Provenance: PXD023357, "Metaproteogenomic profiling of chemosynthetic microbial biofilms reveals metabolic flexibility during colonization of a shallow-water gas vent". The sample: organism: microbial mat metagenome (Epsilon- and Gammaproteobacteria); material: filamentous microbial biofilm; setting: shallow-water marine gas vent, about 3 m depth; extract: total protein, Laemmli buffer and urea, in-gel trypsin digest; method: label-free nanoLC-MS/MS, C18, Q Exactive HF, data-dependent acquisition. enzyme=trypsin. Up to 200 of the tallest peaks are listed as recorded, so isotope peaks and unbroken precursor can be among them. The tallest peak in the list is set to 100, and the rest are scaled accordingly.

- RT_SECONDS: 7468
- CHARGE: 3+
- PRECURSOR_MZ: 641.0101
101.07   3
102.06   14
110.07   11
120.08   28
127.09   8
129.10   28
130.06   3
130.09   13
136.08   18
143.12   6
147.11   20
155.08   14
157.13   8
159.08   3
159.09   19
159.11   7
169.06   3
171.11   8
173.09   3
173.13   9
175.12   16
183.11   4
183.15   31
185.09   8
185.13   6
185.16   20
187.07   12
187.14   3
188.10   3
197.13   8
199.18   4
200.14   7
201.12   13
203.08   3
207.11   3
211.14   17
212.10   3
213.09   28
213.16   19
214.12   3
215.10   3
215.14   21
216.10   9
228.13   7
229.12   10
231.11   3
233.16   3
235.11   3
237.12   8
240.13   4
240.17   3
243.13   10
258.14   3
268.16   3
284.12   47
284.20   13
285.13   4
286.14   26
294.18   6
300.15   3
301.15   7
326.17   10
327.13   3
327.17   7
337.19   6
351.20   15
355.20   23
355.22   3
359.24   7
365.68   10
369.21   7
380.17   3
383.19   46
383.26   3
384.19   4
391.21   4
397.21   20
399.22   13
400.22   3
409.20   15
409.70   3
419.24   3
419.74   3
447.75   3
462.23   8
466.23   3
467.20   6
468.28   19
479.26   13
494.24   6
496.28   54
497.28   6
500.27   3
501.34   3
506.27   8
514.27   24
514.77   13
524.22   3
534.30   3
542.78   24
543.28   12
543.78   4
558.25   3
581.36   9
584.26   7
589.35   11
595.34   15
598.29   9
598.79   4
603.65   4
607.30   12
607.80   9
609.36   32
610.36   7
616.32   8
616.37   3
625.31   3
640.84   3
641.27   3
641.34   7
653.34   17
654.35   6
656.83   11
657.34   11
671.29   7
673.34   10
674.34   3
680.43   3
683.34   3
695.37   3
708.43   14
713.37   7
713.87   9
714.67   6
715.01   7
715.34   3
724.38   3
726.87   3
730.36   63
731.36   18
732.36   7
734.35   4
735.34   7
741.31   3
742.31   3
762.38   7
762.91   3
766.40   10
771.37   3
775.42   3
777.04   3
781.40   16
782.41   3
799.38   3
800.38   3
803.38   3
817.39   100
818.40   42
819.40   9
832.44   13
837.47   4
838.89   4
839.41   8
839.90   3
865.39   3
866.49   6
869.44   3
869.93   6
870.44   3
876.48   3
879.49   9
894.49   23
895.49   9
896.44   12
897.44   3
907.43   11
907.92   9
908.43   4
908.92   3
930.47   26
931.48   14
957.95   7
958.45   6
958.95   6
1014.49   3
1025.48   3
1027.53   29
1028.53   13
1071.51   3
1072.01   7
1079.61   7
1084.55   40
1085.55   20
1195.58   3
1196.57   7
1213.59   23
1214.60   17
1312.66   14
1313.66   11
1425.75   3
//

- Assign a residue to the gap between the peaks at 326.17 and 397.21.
  A gap of 71.04 fits alanine (A), residue mass 71.04.

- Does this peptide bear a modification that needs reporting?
  No, none to report.

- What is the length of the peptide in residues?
  It has 19 residues.

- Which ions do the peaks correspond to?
  147.11	y_1+ +K
294.18	y_2+ +F
351.20	y_3+ +G
479.26	y_4+ +Q
240.13	y_4++
616.32	y_5+ +H
673.34	y_6+ +G
730.36	y_7+ +G
365.68	y_7++
817.39	y_8+ +S
409.20	y_8++
930.47	y_9+ +L
1027.53	y_10+ +P
514.27	y_10++
1084.55	y_11+ +G
542.78	y_11++
1213.59	y_12+ +E
607.30	y_12++
1312.66	y_13+ +V
656.83	y_13++
1425.75	y_14+ +I
713.37	y_14++
762.91	y_15++ +V
211.14	b_2+ +LP
326.17	b_3+ +D
397.21	b_4+ +A
496.28	b_5+ +V
609.36	b_6+ +I
708.43	b_7+ +V
837.47	b_8+ +E
894.49	b_9+ +G
129.10	y_1-H2O+
130.09	y_1-NH3+
462.23	y_4-NH3+
799.38	y_8-H2O+
1195.58	y_12-H2O+
1196.57	y_12-NH3+
598.29	y_12-H2O++
876.48	b_9-H2O+
183.15	a_2+
369.21	a_4+
468.28	a_5+
581.36	a_6+
680.43	a_7+
866.49	a_9+
127.09	internal GP-CO
143.12	internal AV-CO
155.08	internal GP
159.08	internal DA-CO
171.11	internal AV
173.13	internal LS-CO
183.11	internal LS-H2O
185.09	internal PD-CO
185.16	internal VI-CO
187.07	internal DA
201.12	internal LS
213.09	internal PD
213.16	internal VI
229.12	internal VE
258.14	internal LSG
268.16	internal GPL
284.12	internal PDA
284.20	internal AVI
286.14	internal DAV
355.20	internal GPLS
380.17	internal GGHQ
383.19	internal PDAV
383.26	internal AVIV
399.22	internal DAVI
595.34	internal PDAVIV
101.07	immonium Q
102.06	immonium E
110.07	immonium H
120.08	immonium F
285.13	internal PDA isotope
384.19	internal PDAV isotope
400.22	internal DAVI isotope
409.70	y_8++ isotope
497.28	b_5+ isotope
514.77	y_10++ isotope
543.28	y_11++ isotope
543.78	y_11++ 2nd isotope
598.79	y_12-H2O++ isotope
607.80	y_12++ isotope
610.36	b_6+ isotope
657.34	y_13++ isotope
674.34	y_6+ isotope
713.87	y_14++ isotope
731.36	y_7+ isotope
800.38	y_8-H2O+ isotope
818.40	y_8+ isotope
819.40	y_8+ 2nd isotope
895.49	b_9+ isotope
931.48	y_9+ isotope
1028.53	y_10+ isotope
1085.55	y_11+ isotope
1214.60	y_12+ isotope
1313.66	y_13+ isotope

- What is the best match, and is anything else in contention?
  LPDAVIVEGPLSGGHQGFK - 99%

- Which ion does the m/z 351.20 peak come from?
  m/z 351.20 = y_3+; the last 3 residues (GFK), charge 1+.